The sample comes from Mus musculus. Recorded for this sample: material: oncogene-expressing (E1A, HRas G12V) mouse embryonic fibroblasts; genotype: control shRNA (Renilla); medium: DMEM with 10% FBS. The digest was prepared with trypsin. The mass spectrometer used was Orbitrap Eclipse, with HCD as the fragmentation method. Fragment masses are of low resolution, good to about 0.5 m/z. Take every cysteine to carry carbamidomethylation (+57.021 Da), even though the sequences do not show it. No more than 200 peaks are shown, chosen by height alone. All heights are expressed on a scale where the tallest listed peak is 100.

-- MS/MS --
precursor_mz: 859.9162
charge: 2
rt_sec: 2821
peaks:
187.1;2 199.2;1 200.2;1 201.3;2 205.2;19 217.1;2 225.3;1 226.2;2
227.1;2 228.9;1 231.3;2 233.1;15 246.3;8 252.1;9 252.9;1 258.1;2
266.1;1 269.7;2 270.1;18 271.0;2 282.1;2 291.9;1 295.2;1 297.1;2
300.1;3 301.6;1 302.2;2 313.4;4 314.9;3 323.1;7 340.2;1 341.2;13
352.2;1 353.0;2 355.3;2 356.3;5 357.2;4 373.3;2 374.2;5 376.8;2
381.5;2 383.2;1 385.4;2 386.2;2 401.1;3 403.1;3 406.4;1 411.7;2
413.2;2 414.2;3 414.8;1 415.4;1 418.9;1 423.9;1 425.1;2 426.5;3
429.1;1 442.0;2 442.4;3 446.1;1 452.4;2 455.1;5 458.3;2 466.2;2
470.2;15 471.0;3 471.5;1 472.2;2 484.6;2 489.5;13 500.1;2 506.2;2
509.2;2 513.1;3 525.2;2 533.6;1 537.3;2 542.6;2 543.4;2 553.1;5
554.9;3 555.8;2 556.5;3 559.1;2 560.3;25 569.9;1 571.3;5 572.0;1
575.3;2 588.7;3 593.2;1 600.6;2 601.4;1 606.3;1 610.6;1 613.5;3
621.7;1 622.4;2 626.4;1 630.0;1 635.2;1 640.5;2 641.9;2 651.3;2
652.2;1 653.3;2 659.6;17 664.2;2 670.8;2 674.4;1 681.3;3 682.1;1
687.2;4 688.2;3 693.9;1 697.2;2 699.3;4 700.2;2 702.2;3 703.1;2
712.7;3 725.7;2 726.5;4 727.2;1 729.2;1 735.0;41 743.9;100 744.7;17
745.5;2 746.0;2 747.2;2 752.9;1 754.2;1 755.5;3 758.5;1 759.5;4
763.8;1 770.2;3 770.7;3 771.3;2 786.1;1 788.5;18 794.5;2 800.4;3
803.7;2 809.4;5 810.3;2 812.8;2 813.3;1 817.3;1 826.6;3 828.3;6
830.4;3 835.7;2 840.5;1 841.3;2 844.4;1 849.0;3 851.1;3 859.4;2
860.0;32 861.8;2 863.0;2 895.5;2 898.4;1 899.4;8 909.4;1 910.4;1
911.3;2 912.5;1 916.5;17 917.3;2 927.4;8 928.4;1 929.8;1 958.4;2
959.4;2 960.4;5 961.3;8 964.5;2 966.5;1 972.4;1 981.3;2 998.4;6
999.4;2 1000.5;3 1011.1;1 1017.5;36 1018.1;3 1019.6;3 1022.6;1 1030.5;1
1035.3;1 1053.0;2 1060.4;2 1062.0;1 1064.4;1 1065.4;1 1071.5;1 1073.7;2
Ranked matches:
1) TMPATAETQEVADQVK: 0.99
Modifications: none | Calculated monoisotopic mass: 1717.8193 Da | Share of listed intensity explained: 41% | Protein match: Cystatin-B (Cstb, Q62426) | Taxon: Mus musculus | Measured neutral mass: 1717.818 Da | Peptide ends: one end was not made by the enzyme | Residues whose order the peaks leave open: T1-M2, P3-A4, T5-E7, V15-K16
Interpreted peaks: 743.9 y14++, 735.0 y14-H2O++, 1017.5 y9, 560.3 y5, 205.2 a2, 788.5 y7, 916.5 y8, 659.6 y6, 233.1 b2, 489.5 y4, 899.4 y8-NH3, 246.3 y2, 374.2 y3, 356.3 y3-H2O, 1000.5 y9-NH3, 401.1 b4